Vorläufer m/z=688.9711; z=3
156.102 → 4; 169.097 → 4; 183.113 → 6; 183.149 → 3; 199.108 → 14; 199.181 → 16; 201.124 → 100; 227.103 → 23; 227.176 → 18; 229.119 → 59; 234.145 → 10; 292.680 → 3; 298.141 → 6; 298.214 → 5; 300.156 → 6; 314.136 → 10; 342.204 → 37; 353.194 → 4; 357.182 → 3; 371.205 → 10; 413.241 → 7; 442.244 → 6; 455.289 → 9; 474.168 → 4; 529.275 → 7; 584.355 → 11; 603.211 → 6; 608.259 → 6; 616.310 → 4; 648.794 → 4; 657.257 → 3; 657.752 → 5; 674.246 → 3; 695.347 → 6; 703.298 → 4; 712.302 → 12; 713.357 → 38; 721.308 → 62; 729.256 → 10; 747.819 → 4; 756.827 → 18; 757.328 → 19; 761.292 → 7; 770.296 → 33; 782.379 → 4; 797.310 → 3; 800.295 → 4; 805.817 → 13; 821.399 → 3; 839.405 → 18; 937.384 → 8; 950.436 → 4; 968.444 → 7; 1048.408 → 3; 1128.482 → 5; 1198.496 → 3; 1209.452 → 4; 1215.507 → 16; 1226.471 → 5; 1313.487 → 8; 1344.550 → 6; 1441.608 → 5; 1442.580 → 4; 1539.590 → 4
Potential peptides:
- DIILAPESC[+57.0215]EGS[+79.9663]PSSAHSK (firm, 99%)
Mods: carbamidomethylation on C9 and phosphorylation on S12
Elemental formula: C82H134N23O35PS
Share of listed intensity explained: 86%
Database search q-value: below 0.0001
Precursor neutral mass: 2063.891 Da
Order not fixed by the main ion series: D1-I2, P6-E7, C9-E10, G11-S12, S18-K19
Interpreted peaks:
m/z 201.12: a2
m/z 721.31: y14-H3PO4^2
m/z 229.12: b2
m/z 713.36: y7
m/z 342.20: b3
m/z 770.30: y14^2
m/z 227.10: int(PE)
m/z 757.33: y15-H3PO4^2 13C
m/z 227.18: int(II)
m/z 839.41: y9-H3PO4
m/z 756.83: y15-H3PO4^2
m/z 199.18: int(II-CO)
m/z 1215.51: y12-H3PO4
m/z 199.11: int(PE-CO)
m/z 805.82: y15^2
m/z 371.21: y3
m/z 314.14: int(PES)
m/z 234.15: y2
m/z 455.29: b4
m/z 937.38: y9
m/z 1313.49: y12
m/z 968.44: y10-H3PO4
m/z 761.29: y14-H2O^2
m/z 529.28: y5
m/z 298.14: int(APE)
m/z 695.35: y7-H2O
m/z 608.26: y12-H3PO4^2
m/z 603.21: int(PESC[+57.0215]E)
m/z 442.24: y4
m/z 1344.55: y13-H3PO4
m/z 1441.61: y14-H3PO4
m/z 1128.48: y11-H3PO4
m/z 298.21: int(ILA)
m/z 1226.47: y11
m/z 169.10: int(AP)
m/z 353.19: y3-H2O
m/z 474.17: int(PESC[+57.0215])
m/z 1539.59: y14
m/z 782.38: y8-H3PO4
m/z 616.31: y6
m/z 657.26: y12^2
m/z 357.18: y7^2
m/z 797.31: y15-NH3^2
m/z 1048.41: y10-H2O

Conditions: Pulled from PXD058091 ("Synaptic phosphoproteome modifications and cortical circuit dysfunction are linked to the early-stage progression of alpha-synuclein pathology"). The sample material stems from Mus musculus. Sample conditions: strain: C57; material: sensorimotor cortex homogenate; treatment: alpha-synuclein preformed fibrils; time: 3 months post-injection; extract: phosphopeptide enrichment (PolyMAC). Enzyme: trypsin. Instrument: Orbitrap Fusion Lumos, HCD.